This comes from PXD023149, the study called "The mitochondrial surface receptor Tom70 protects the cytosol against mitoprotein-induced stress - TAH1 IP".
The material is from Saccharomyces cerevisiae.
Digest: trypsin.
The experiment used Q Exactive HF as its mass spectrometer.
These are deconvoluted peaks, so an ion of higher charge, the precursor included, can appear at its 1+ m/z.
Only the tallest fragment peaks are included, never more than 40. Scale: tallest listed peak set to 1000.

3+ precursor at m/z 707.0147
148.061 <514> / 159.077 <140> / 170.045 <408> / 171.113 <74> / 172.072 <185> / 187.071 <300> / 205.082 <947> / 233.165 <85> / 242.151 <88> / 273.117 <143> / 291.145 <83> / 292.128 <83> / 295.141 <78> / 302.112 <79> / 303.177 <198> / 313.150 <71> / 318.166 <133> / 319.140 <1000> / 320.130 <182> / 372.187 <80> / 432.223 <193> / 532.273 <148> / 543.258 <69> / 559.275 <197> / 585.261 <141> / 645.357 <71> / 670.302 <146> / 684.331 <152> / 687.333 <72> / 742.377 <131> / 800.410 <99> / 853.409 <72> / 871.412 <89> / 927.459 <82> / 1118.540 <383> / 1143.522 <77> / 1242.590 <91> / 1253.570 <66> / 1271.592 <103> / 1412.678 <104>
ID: NGFIQSLKDDPSQSANVLGE 90%
Modified residues: none
Cleavages seen: 7 of 19
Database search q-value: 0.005
Protein's organism: Staphylococcus aureus
Measured neutral mass: 2118.022 Da
Residues the ladder does not order: N1-G2, Q5-D10, P11-V17
Peaks accounted for:
148.061,y1+
159.077,internal SA
171.113,internal LG
172.072,b2+
187.071,y2-H2O+
205.082,y2+
242.151,internal IQ
273.117,internal SAN
291.145,a3+
295.141,internal PSQ-H2O
302.112,b3-NH3+
313.150,internal PSQ
318.166,y3+
319.140,b3+
372.187,internal SANV
432.223,b4+
543.258,b5-NH3+
585.261,internal PSQSAN
1118.540,b10+
1412.678,b13-H2O+